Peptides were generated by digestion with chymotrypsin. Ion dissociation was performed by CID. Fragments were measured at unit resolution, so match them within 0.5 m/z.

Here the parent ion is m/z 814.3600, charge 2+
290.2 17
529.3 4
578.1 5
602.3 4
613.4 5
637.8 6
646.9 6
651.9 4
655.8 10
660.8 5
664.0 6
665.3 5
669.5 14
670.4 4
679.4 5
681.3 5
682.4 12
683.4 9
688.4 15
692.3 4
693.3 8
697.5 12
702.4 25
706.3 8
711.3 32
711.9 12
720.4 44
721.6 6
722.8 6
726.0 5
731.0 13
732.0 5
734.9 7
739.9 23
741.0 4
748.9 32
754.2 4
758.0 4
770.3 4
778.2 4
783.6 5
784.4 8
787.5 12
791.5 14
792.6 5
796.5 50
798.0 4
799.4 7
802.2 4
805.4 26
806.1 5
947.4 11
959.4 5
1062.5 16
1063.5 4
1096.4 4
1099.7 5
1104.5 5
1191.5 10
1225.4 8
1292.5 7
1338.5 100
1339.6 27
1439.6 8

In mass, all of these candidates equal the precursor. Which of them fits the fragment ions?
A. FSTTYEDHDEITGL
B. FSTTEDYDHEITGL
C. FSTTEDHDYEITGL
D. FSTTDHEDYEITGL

FSTTEDYDHEITGL, choice B. Matches (b and y ions) = 15 for A, 19 for B, 17 for C and 14 for D.

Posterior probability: 99%
Explained peaks:
ion	m/z
y3	290.2
y7	784.4
y8	947.4
y9	1062.5
y10	1191.5
y11	1292.5
y11^2	646.9
y12^2	697.5
b6	681.3
b8	959.4
b9	1096.4
b10	1225.4
b11	1338.5
b12	1439.6
b12^2	720.4
b13^2	748.9
y12-H2O^2	688.4
b12-H2O^2	711.3
b13-H2O^2	739.9
precursor-H2O^2	805.4
y9 M+1	1063.5
b11 M+1	1339.6